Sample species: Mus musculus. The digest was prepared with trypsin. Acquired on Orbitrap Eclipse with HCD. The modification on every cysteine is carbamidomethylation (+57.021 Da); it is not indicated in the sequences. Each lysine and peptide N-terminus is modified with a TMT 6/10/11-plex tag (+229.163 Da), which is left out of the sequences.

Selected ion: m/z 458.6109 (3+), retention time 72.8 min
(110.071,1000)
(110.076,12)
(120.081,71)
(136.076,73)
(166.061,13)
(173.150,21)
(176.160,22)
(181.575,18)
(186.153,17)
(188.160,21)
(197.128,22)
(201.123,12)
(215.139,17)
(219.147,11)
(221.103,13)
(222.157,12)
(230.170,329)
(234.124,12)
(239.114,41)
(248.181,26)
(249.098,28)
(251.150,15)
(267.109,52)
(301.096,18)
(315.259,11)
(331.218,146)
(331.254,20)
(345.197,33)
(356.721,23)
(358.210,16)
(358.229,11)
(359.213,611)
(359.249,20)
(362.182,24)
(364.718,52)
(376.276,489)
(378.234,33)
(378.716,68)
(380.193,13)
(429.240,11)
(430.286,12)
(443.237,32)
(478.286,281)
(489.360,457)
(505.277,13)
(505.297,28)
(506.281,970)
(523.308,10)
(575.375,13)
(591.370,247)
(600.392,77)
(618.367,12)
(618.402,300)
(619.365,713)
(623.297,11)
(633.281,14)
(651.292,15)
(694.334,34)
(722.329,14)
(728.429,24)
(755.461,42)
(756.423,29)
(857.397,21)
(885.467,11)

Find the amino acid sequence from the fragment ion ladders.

From precursor m/z 458.6109 and charge 3+, the neutral mass comes to 1372.811 Da.

y ladder from the C-terminus, baseline water + proton = 19.018:
y1 376.276: +357.258 = K(+229.16)
y2 489.360: +113.084 = L/I
y3 618.402: +129.042 = E
y4 755.461: +137.059 = H
The gap from the last y ion to the whole peptide (MH+) is 618.36, which corresponds to a gap (residues unknown)

The b series is read from the N-terminus and starts from a proton (1.007):
b1 359.213: +358.206 = E with the terminal +229.16
b2 506.281: +147.068 = F
b3 619.365: +113.084 = L/I
b4 756.423: +137.058 = H
b5 885.467: +129.044 = E
From the last b ion to the whole peptide (MH+ - H2O): 470.34 = tentatively K(+229.16) + L/I, order unknown

The matched peptide is EFLHELK, calculated mass 1372.812 Da. Note that the steps do not separate L from I.

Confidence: 99%
Peak annotations:
- 376.28: y1
- 489.36: y2
- 618.40: y3
- 755.46: y4
- 378.23: y4++
- 359.21: b1
- 506.28: b2
- 619.37: b3
- 756.42: b4
- 378.72: b4++
- 885.47: b5
- 443.24: b5++
- 359.25: y1-NH3
- 600.39: y3-H2O
- 331.22: a1
- 478.29: a2
- 591.37: a3
- 728.43: a4
- 239.11: int. HE-CO
- 249.10: int. HE-H2O
- 251.15: int. LH
- 267.11: int. HE
- 362.18: int. LHE-H2O
- 380.19: int. LHE
- 110.07: immonium H
- 120.08: immonium F
- 230.17: whole tag